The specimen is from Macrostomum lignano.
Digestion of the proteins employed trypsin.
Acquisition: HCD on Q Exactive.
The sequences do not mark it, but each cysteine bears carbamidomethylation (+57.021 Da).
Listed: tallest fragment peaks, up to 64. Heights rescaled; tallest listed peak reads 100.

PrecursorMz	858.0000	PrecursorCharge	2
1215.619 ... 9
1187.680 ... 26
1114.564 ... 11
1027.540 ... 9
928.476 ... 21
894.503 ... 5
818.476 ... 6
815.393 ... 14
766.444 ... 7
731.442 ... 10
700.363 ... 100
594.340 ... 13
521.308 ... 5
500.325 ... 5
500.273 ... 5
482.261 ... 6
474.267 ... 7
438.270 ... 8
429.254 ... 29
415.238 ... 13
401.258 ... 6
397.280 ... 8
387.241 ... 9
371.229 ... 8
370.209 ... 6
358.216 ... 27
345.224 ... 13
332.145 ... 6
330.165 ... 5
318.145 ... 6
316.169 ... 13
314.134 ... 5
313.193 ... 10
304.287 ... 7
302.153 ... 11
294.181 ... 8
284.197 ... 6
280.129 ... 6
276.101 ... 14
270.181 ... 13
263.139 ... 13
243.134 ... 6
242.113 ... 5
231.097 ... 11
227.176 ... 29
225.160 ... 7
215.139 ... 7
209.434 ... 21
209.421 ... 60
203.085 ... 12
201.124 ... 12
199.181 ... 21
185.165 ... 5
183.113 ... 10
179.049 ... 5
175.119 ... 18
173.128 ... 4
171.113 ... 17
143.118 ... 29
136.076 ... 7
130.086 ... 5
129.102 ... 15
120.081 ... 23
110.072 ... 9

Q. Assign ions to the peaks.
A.
y2 +FK: 294.181
y4 +VQ: 521.308
y6 +PI: 731.442
y7 +S: 818.476
y11: 1187.680
y11 2+: 594.340
b2 +LL: 227.176
b3 +M: 358.216
b4 +A: 429.254
y1-H2O: 129.102
y1-NH3: 130.086
a2: 199.181
a4: 401.258
internal PGS: 242.113
internal MAV: 302.153
internal LMA: 316.169
internal PGSK: 370.209
internal LMAV: 415.238
internal PIVQ: 438.270
imm(F): 120.081

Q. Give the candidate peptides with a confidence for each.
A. LLMAVPGSKSPIVQFK (almost certain, 99%)

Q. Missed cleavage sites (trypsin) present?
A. 1 left uncut: after K9.

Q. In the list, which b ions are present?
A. b2, b3 and b4.

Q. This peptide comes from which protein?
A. VWFD domain-containing protein (BOX15_Mlig008746g5, A0A267G4B8), residues 1072 to 1087; number of other genes with the same peptide: 2.

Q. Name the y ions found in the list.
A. y2, y4, y6, y7 and y11.